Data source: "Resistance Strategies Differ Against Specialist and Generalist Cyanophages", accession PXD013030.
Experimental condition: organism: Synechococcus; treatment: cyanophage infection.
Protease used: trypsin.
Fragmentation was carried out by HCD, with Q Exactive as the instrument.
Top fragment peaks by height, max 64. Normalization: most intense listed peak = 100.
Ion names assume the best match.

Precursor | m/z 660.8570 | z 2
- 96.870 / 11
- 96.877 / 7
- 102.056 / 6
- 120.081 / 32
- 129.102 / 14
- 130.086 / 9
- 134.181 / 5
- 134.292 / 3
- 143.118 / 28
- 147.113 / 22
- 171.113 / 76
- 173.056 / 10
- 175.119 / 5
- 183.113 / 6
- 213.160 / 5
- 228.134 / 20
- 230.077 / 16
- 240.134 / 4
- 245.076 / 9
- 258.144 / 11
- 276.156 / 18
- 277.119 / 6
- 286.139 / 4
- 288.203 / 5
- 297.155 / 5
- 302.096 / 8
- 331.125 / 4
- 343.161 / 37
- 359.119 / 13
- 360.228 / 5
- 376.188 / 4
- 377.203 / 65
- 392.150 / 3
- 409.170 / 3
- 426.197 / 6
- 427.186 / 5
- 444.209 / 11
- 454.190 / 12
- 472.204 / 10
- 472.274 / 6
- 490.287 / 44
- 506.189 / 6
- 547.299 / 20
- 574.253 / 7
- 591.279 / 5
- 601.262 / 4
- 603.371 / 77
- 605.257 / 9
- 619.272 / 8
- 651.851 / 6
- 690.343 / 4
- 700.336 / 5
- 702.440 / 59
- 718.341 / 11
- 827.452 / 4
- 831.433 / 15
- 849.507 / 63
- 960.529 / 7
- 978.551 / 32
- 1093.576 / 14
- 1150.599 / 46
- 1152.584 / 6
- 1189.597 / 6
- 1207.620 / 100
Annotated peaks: 1207.620 = y11, 603.371 = y5, 171.113 = b2, 377.203 = y3, 849.507 = y7, 702.440 = y6, 1150.599 = y10, 490.287 = y4, 343.161 = b4, 120.081 = immonium F, 978.551 = y8, 143.118 = a2, 147.113 = y1, 228.134 = b3, 276.156 = y2, 230.077 = GGD internal, 831.433 = b8, 129.102 = y1-H2O, 1093.576 = y9, 359.119 = GGDE internal, 454.190 = b5-H2O, 718.341 = b7, 258.144 = y2-H2O, 444.209 = a5, 472.204 = b5, 173.056 = GD internal, 245.076 = DE internal, 130.086 = y1-NH3, 619.272 = b6, 302.096 = GDE internal, 277.119 = EF internal, 102.056 = immonium E, 651.851 = p-H2O^2, 472.274 = y4-H2O, 213.160 = VL internal, 700.336 = b7-H2O, 591.279 = a6, 360.228 = FVL internal, 601.262 = b6-H2O, 690.343 = a7, 376.188 = EFV internal
Suggested sequence: LGGDEFVLLTEK
Probability correct: 99%
Other possibilities: none
Chemical formula: C60H97N13O20 | Theoretical neutral mass: 1319.6973 Da | Bonds covered: 11 of 11 | Order taken from the database: none